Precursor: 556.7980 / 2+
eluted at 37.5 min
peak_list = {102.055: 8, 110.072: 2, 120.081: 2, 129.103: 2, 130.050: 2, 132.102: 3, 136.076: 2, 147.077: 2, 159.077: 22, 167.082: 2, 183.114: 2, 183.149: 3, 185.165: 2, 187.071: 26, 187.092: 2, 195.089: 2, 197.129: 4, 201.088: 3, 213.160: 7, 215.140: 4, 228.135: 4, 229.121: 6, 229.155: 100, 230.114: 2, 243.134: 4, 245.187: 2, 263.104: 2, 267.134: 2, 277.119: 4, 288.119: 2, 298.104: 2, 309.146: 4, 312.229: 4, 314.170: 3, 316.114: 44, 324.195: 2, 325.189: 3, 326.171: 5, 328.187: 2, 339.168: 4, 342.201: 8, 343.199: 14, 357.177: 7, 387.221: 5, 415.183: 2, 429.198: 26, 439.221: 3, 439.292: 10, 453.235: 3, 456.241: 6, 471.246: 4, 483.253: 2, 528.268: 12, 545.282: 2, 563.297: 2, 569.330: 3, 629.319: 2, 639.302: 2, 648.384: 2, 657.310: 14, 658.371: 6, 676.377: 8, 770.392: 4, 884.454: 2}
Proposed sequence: DAELVEINPL
Posterior probability: 0.99
Modifications: none
Matched intensity: 75%
Cleavages seen: 8 of 9
Precursor neutral mass: 1111.581 Da
Peptide ends: one end was not made by the enzyme
Annotated peaks:
* 132.102 = y1
* 229.155 = y2
* 343.199 = y3
* 187.071 = b2
* 316.114 = b3
* 429.198 = b4
* 528.268 = b5
* 657.310 = b6
* 770.392 = b7
* 325.189 = y3-H2O
* 326.171 = y3-NH3
* 298.104 = b3-H2O
* 639.302 = b6-H2O
* 159.077 = a2
* 288.119 = a3
* 629.319 = a6
* 185.165 = internal LV-CO
* 201.088 = internal AE
* 213.160 = internal LV
* 215.140 = internal EL-CO
* 228.135 = internal IN
* 243.134 = internal EL
* 314.170 = internal AEL
* 339.168 = internal EIN-H2O
* 342.201 = internal ELV
* 357.177 = internal EIN
* 471.246 = internal ELVE
* 102.055 = imm E

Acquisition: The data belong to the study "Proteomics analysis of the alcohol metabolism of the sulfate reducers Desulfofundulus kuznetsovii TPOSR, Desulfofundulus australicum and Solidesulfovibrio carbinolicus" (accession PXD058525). Conditions of this sample: organism: Desulfofundulus kuznetsovii; strain: TPOSR; material: cells; genotype: wild type; treatment: electron donor: butanol; dose: 5 mM; medium: sulfate basal medium with cobalt and vitamin B12; time: mid-exponential phase; setting: 55 °C. The protease used was trypsin. Instrument: Orbitrap Exploris 480; fragmentation: HCD.